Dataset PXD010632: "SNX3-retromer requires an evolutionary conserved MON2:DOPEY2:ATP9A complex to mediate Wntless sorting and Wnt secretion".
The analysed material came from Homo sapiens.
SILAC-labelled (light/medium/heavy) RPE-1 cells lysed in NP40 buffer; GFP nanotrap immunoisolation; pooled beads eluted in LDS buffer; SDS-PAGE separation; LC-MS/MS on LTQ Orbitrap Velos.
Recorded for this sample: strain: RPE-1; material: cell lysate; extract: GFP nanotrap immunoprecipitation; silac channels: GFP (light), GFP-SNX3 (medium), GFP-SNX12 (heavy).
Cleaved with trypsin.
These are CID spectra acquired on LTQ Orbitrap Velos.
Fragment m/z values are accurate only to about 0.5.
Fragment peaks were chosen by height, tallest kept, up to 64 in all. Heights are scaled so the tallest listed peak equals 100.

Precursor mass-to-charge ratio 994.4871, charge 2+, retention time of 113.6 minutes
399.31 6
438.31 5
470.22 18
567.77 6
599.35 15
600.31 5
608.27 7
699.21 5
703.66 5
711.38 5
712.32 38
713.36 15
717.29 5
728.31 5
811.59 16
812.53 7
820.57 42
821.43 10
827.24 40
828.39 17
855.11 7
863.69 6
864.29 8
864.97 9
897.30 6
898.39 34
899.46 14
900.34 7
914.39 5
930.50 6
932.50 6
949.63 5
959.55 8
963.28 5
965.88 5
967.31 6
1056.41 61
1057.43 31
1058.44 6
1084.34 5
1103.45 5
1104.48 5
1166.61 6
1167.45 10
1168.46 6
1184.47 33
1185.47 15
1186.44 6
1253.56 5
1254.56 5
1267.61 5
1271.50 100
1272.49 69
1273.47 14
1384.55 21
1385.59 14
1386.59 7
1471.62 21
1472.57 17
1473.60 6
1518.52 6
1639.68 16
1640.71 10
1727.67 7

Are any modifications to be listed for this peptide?
Yep: carbamidomethylation on C2 and a heavy SILAC label on R19.

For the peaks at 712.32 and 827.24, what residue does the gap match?
The step is 114.92; aspartate (D) has residue mass 115.03 and matches it.

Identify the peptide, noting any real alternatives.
{"TC[Carbamidomethyl]SPASLSQASADLEATLR[Label:13C(6)15N(4)]": "99%"}

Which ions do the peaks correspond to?
1271.50: y12, 1272.49: y12 iso1, 1056.41: y10, 820.57: y16 2+, 827.24: y7, 712.32: y6, 898.39: y8, 1184.47: y11, 1057.43: y10 iso1, 1471.62: y14, 1384.55: y13, 470.22: y4, 828.39: y7 iso1, 1472.57: y14 iso1, 1639.68: y16, 811.59: y16-H2O 2+, 1185.47: y11 iso1, 599.35: y5, 713.36: y6 iso1, 1385.59: y13 iso1, 899.46: y8 iso1, 1640.71: y16 iso1, 1167.45: y11-NH3, 1168.46: y11-NH3 iso1, 1518.52: b15, 399.31: y3, 967.31: y9-H2O, 1166.61: y11-H2O, 600.31: y5 iso1, 699.21: b7-H2O, 914.39: b9-H2O, 1253.56: y12-H2O, 717.29: b7

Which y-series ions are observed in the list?
y3, y4, y5, y6, y7, y8, y10, y11, y12, y13, y14 and y16.

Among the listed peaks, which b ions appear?
b7 and b15.

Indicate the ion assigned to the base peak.
m/z 1271.50 corresponds to y12, i.e. the last 12 residues (SQASADLEATLR), charge 1+.